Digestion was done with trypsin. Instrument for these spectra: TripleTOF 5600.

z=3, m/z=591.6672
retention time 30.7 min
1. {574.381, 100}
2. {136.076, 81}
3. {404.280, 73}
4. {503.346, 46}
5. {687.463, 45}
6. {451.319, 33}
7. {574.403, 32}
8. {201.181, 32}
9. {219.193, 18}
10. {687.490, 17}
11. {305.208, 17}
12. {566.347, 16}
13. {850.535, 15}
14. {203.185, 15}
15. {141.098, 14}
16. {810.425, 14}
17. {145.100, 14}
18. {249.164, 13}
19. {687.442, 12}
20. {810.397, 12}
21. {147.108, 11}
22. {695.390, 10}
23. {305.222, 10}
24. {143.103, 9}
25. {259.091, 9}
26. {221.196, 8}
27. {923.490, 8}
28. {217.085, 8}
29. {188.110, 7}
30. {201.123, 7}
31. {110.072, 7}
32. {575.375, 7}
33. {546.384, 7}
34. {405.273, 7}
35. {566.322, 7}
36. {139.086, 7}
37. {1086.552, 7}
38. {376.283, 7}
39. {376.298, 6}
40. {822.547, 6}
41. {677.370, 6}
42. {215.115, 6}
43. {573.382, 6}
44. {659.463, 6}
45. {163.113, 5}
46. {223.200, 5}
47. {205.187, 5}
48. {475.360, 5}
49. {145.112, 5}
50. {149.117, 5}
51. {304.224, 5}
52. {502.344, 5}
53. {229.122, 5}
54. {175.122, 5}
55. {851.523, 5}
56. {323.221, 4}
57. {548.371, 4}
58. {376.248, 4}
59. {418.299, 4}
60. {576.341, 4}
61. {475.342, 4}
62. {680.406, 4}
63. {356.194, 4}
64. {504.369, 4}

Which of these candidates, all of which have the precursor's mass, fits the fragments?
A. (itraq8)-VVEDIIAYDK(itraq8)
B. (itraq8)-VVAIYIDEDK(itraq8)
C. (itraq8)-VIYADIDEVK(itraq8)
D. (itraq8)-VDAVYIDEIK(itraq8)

(B)

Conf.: very strong
Fragment matches: 136.076 (Y immonium), 201.123 (internal ID-28), 229.122 (internal ID), 305.208 (tag ion), 376.283 (a1), 404.280 (b1), 451.319 (y1), 475.360 (a2), 503.346 (b2), 546.384 (a3), 566.347 (y2), 574.381 (b3), 575.375 (b3 isotope), 677.370 (y3-18), 687.463 (b4), 695.390 (y3), 810.425 (y4), 822.547 (a5), 850.535 (b5), 923.490 (y5), 1086.552 (y6)